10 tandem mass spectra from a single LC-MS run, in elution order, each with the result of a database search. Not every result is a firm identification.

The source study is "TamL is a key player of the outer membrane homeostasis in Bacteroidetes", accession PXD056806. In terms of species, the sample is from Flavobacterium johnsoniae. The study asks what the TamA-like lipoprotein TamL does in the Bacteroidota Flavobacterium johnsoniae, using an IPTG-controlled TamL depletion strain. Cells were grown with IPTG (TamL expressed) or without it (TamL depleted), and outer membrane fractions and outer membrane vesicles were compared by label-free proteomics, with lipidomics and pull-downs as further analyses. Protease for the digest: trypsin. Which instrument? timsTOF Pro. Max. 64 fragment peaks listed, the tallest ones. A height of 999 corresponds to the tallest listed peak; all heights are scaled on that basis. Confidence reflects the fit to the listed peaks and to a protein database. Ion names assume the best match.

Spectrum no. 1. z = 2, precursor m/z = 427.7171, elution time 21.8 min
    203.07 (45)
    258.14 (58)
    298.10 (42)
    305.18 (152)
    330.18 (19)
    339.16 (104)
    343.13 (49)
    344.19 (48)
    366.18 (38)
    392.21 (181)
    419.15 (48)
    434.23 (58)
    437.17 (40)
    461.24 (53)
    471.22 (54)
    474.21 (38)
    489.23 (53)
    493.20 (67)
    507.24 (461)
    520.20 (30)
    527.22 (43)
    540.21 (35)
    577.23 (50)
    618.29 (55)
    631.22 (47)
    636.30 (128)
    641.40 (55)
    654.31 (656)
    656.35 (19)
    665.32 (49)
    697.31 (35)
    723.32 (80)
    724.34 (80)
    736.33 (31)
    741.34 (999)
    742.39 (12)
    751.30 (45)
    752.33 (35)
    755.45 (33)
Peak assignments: 741.34: y_7, 654.31: y_6, 507.24: y_5, 392.21: y_4, 305.18: y_3, 636.30: y_6-H2O, 723.32: y_7-H2O, 489.23: y_5-H2O, 203.07: int(N[+0.9840]S), 330.18: b_3-H2O
Possible sequences:
- ISFN[+0.9840]STGK - 99%
Modified residues: deamidation on N4
Species: Flavobacterium johnsoniae

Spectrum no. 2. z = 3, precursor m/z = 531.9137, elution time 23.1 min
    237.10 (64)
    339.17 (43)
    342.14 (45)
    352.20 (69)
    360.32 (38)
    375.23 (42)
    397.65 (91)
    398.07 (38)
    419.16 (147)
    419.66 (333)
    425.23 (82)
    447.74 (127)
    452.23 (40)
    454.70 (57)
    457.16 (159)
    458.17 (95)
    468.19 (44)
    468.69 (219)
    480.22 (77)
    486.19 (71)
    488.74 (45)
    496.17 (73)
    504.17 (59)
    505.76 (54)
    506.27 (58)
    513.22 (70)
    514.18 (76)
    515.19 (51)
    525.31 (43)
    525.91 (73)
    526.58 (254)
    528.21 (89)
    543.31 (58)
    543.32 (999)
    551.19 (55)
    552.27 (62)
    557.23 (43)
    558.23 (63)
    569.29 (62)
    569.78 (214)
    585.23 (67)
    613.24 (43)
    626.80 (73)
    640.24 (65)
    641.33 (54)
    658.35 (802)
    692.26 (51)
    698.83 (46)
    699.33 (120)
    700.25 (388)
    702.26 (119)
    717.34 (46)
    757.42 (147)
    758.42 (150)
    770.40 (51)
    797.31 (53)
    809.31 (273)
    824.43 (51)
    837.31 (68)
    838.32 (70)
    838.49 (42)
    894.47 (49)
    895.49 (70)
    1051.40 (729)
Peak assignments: 543.32: y_5, 658.35: y_6, 1051.40: b_11, 700.25: b_8, 468.69: b_10^2+, 457.16: b_5, 419.16: b_9^2+, 757.42: y_7, 447.74: y_8^2+, 496.17: b_6-H2O, 525.91: precursor-H2O^3+, 626.80: y_12^2+, 838.32: b_9 isotope, 837.31: b_9, 585.23: b_7, 237.10: b_3-H2O, 569.29: y_11^2+, 641.33: y_6-NH3, 894.47: y_8, 698.83: y_14^2+, 342.14: b_4, 525.31: y_5-H2O, 557.23: a_7
Possible sequences:
- QS[-18.0106]GSDGADHVDPASLR - 75%
- QSGS[-18.0106]DGADHVDPASLR - 10%
These differ only in where the modification sits.
Species: Flavobacterium johnsoniae

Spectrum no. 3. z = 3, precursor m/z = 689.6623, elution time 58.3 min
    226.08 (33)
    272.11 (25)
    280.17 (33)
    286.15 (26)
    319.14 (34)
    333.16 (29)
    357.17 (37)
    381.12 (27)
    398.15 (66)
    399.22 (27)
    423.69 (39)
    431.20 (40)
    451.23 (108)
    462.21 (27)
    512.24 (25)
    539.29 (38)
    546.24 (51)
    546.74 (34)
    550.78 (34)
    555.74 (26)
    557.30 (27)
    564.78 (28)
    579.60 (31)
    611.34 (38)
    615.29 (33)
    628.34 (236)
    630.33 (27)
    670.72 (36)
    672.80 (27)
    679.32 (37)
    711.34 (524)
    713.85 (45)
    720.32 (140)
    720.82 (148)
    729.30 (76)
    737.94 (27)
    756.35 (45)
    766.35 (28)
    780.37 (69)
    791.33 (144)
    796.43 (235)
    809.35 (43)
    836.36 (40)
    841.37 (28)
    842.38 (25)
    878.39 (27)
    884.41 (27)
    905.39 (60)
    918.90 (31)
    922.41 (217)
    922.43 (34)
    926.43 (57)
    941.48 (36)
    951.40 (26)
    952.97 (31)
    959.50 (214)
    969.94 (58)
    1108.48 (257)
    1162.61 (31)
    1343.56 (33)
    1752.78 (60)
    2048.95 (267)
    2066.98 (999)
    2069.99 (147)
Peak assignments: 2066.98: precursor, 711.34: y_5, 1108.48: y_8, 628.34: b_7, 796.43: b_9, 922.41: y_7, 959.50: b_10, 720.82: y_11^2+ isotope, 791.33: y_6-NH3, 720.32: y_11^2+, 451.23: y_3, 729.30: int(PAYWNN[-17.0265]), 398.15: int(WNN[-17.0265]), 1752.78: y_15, 969.94: y_17^2+, 926.43: y_16^2+, 539.29: b_6-H2O, 941.48: b_10-H2O, 841.37: y_14^2+, 564.78: b_11-NH3^2+, 557.30: b_6, 286.15: y_2-H2O
Possible sequences:
- KSVANGAPAYWNN[-17.0265]PYFER - 65%
- KSVANGAPAYWN[-17.0265]NPYFER - 5%
These differ only in where the modification sits.

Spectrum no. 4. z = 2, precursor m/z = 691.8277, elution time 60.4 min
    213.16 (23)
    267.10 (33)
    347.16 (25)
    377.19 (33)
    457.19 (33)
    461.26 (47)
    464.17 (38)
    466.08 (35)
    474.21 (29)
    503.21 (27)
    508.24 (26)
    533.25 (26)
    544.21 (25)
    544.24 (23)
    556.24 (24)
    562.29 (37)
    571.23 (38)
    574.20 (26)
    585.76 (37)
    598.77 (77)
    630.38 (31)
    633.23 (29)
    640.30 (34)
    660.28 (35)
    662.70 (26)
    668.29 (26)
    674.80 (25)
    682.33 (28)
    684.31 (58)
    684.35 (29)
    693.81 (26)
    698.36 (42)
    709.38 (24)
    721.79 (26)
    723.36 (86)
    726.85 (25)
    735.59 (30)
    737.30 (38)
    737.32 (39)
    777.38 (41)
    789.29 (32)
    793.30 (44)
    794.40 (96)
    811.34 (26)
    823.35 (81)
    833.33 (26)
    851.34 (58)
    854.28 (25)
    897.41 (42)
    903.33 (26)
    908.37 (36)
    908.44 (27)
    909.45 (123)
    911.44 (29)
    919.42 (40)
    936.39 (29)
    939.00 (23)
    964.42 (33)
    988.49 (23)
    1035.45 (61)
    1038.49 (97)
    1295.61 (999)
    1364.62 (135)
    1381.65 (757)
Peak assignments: 1038.49: y_9-NH3, 794.40: y_7, 723.36: y_6, 777.38: y_7-NH3, 571.23: b_5-H2O, 660.28: b_6, 457.19: b_4-H2O, 908.44: y_8
Possible sequences:
- N[-17.0265]VMFNAYDIANK - 25%
- NVMFN[-17.0265]AYDIANK - 10%
These differ only in where the modification sits.

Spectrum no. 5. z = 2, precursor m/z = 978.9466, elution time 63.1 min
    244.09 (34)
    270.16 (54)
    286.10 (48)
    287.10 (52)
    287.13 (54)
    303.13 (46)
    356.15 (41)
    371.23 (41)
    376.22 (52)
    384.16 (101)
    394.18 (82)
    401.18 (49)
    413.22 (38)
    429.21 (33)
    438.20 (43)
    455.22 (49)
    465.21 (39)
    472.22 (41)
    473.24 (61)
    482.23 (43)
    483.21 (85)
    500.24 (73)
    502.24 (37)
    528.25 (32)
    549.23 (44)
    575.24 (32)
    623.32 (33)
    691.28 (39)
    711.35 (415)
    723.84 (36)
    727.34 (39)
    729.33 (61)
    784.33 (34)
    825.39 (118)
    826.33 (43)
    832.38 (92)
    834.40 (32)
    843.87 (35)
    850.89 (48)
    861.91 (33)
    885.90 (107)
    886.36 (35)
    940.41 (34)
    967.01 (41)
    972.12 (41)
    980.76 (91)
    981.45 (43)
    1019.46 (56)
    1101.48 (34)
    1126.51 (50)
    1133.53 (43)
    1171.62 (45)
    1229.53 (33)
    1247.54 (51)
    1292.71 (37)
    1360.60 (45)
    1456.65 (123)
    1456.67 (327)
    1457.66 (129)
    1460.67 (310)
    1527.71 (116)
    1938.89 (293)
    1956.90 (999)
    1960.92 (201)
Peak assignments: 1956.90: precursor, 711.35: y_5, 1457.66: y_11, 825.39: y_6, 885.90: y_15^2+, 483.21: b_6-NH3, 500.24: b_6, 729.33: y_11^2+, 287.13: y_2-NH3, 1126.51: y_8, 1360.60: y_10, 482.23: b_6-H2O, 940.41: y_7, 429.21: b_5, 1229.53: b_12-NH3
Possible sequences:
- SVANGAPAYWN[+0.9840]NPYFER - 90%
- SVANGAPAYWNN[+0.9840]PYFER - 5%
These differ only in where the modification sits.
Modified residues: deamidation on N11
Species: Flavobacterium johnsoniae

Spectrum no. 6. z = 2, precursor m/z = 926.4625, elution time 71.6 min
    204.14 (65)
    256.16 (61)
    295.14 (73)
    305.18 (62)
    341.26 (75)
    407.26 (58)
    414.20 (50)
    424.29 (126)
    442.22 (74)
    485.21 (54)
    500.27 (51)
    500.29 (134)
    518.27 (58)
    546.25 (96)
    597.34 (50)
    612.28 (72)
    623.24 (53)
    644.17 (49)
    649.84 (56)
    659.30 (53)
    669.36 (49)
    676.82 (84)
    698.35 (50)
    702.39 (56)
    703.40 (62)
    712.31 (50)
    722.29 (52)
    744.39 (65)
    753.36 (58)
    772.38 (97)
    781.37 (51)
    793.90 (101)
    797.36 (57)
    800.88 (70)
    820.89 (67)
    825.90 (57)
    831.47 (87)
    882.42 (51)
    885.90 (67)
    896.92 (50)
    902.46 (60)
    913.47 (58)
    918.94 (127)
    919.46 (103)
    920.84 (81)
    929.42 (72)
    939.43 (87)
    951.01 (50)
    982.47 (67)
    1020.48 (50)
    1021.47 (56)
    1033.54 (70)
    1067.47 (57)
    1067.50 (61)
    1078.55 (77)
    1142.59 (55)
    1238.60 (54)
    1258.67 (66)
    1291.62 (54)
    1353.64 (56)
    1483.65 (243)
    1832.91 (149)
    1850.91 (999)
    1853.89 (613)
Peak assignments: 1483.65: y_14, 500.29: b_5, 939.43: y_9, 676.82: y_13^2+, 612.28: y_5, 204.14: y_2, 305.18: y_3, 256.16: b_3, 1067.50: y_10, 913.47: b_9, 825.90: y_16-NH3^2+, 882.42: y_8
Possible sequences:
- AIALMN[+0.9840]GIQGNGVFC[+57.0215]TGK - 95%
Modified residues: deamidation on N6 and carbamidomethylation on C15
Species: Flavobacterium johnsoniae

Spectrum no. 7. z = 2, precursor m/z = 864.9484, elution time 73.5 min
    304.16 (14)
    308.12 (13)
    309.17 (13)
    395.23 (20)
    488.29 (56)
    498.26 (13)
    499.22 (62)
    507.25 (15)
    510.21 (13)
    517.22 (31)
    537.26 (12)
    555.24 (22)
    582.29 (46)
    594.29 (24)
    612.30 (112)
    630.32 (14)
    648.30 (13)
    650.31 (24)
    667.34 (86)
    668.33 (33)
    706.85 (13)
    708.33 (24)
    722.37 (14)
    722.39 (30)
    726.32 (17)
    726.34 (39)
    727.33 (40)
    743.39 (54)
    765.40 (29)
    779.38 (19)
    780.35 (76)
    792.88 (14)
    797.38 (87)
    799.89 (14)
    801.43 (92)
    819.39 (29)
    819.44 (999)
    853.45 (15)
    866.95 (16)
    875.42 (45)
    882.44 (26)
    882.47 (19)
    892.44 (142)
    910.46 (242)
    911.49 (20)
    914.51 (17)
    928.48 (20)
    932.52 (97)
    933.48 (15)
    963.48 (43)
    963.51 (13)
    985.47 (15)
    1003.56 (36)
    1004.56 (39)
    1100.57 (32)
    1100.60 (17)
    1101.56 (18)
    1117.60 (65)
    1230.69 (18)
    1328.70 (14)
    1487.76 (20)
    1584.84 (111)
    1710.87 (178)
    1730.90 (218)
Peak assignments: 819.44: y_7, 910.46: b_10, 892.44: b_10-H2O, 612.30: b_7, 1584.84: y_15, 932.52: y_8, 801.43: y_7-H2O, 797.38: b_9, 780.35: b_9-NH3, 1117.60: y_10, 499.22: b_6, 488.29: y_4, 743.39: y_14^2+, 726.34: b_8, 1004.56: y_9 isotope, 1003.56: y_9, 1100.57: y_10-NH3, 722.39: y_6, 708.33: b_8-H2O, 594.29: b_7-H2O, 779.38: b_9-H2O, 882.47: a_10, 1230.69: y_11, 914.51: y_8-H2O, 304.16: y_2, 1328.70: y_12-NH3
Possible sequences:
- GSVGT[-18.0106]DLNAIPSFAIER - 65%
- GSVGTD[-18.0106]LNAIPSFAIER - 20%
These differ only in where the modification sits.

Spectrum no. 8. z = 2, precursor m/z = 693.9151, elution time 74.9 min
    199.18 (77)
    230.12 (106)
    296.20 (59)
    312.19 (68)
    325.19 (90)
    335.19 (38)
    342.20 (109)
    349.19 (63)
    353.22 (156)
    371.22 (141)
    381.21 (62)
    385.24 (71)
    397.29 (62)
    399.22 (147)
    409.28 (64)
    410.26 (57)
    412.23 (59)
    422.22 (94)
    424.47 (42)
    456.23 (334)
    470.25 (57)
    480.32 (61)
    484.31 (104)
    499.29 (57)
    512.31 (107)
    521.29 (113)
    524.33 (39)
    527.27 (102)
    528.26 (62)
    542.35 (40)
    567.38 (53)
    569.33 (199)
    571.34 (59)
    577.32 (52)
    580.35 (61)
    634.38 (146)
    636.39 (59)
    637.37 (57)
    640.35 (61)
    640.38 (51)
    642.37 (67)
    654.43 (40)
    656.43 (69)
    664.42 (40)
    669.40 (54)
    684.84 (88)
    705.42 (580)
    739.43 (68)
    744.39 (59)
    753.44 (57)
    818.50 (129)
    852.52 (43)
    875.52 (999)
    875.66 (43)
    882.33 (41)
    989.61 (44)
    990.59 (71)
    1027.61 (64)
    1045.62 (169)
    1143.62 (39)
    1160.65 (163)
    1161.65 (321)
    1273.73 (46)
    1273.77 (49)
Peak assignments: 875.52: y_9, 705.42: y_7, 569.33: b_6, 1045.62: y_11, 1160.65: y_12, 353.22: y_7^2+, 399.22: b_4, 634.38: y_6, 818.50: y_8, 521.29: y_5, 342.20: b_3, 512.31: b_5, 484.31: a_5, 422.22: y_4, 199.18: a_2, 1027.61: y_11-H2O, 381.21: b_4-H2O, 637.37: y_13^2+, 753.44: b_8, 1273.73: y_13, 664.42: b_7-H2O, 1143.62: y_12-NH3, 335.19: y_3
Possible sequences:
- ILN[+0.9840]GLGIAIVSTSK - 99%
Modified residues: deamidation on N3
Species: Flavobacterium johnsoniae

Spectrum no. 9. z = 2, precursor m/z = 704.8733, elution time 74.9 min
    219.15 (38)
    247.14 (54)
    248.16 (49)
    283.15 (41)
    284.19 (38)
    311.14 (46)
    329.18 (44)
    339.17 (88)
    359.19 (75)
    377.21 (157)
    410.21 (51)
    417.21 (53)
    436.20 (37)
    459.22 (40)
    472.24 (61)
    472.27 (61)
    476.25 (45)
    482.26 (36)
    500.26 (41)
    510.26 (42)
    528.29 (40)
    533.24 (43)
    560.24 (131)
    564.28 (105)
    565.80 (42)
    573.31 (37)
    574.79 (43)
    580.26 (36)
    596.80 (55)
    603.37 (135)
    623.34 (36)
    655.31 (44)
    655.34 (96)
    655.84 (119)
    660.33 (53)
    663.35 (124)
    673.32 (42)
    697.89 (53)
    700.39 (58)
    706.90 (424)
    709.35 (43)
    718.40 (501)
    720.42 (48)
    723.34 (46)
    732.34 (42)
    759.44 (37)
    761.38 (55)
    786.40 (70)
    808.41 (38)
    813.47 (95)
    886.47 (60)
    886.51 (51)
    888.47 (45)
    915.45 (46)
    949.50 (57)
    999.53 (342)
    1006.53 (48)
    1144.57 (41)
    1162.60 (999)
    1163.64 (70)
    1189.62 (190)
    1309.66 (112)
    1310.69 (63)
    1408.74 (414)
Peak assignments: nothing assigned
Possible sequences: unassigned

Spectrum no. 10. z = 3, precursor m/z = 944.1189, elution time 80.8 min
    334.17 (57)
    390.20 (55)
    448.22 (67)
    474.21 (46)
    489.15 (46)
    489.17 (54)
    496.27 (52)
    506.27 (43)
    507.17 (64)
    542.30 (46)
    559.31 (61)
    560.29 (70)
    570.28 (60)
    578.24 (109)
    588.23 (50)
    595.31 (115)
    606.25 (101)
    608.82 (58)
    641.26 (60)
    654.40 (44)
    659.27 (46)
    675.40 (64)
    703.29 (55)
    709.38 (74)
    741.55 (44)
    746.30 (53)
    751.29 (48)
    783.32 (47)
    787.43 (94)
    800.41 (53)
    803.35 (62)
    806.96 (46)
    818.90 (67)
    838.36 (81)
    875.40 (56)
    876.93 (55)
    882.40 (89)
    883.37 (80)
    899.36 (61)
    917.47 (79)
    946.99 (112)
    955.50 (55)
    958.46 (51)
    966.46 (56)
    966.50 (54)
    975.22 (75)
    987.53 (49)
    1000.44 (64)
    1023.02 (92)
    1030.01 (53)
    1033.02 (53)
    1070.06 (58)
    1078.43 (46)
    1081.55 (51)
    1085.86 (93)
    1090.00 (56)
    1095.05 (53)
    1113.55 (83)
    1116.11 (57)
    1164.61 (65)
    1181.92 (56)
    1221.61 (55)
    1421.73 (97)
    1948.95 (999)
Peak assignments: nothing assigned
Possible sequences: no peptide assigned